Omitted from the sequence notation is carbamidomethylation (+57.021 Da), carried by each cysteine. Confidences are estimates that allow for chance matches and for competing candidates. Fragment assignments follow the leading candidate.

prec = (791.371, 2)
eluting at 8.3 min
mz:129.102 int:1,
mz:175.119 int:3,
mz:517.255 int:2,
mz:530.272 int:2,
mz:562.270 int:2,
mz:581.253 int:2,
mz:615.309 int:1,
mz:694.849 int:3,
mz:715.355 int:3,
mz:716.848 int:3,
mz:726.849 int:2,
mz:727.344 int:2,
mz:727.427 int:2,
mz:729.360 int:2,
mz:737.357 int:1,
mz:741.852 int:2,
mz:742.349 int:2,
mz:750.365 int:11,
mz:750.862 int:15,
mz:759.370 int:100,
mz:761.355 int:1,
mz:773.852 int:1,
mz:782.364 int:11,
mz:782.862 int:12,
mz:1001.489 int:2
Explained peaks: 175.119 is y1 +R | 581.253 is y4 +QMM(ox) | 562.270 is y8++ | 726.849 is y11++ +TVE | 615.309 is b5 | 1001.489 is b8 +EKE | 517.255 is y4-CH4SO | 530.272 is y8-CH4SO++ | 694.849 is y11-CH4SO++ | 759.370 is precursor-CH4SO++ | 782.364 is precursor-H2O++ | 782.862 is precursor-NH3++ | 727.344 is y11++ isotope
Candidates, best first:
  ETVEREKEQMM(ox)R: 0.50
  ETVEREKEQM(ox)MR: 0.40

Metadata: Taxonomy: Homo sapiens. Sample conditions: material: right atrium biopsy; clinical group: mitral valve regurgitation; fraction: 7. The proteins were cleaved with trypsin. How were the spectra acquired? On Q Exactive, using HCD.